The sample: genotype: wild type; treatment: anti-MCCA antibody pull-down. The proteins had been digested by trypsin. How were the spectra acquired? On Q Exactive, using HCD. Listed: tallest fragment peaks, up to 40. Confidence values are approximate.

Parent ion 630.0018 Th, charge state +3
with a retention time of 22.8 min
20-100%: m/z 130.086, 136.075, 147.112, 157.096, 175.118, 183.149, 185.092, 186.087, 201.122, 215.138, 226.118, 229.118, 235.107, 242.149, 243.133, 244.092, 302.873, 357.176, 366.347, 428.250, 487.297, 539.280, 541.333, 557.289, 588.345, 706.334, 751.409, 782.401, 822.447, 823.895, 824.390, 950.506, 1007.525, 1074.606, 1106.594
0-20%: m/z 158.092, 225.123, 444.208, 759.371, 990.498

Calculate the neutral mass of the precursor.
By the relation M = (m/z − 1.00728) × 3, M is 1886.984 Da.

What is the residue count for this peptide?
Length: 18 residues.

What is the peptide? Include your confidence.
IQDLSPQVGQAYTGAALR
Probability correct: 0.99
Alternative assignments: none found

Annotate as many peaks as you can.
136.075 -> Imm-Y, 157.096 -> int(VG), 158.092 -> y1-NH3+, 175.118 -> y1+, 185.092 -> int(SP), 186.087 -> int(GQ), 201.122 -> int(LS), 225.123 -> b2-NH3+, 226.118 -> int(PQ), 229.118 -> int(DL), 235.107 -> int(AY), 242.149 -> b2+, 244.092 -> int(QD), 357.176 -> b3+, 444.208 -> int(QDLS), 487.297 -> y5+, 539.280 -> b5-H2O+, 557.289 -> b5+, 588.345 -> y6+, 751.409 -> y7+, 782.401 -> b7+, 822.447 -> y8+, 950.506 -> y9+, 990.498 -> y10-NH3+, 1007.525 -> y10+, 1106.594 -> y11+

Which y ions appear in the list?
y1, y5, y6, y7, y8, y9, y10 and y11.

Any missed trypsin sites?
No missed sites.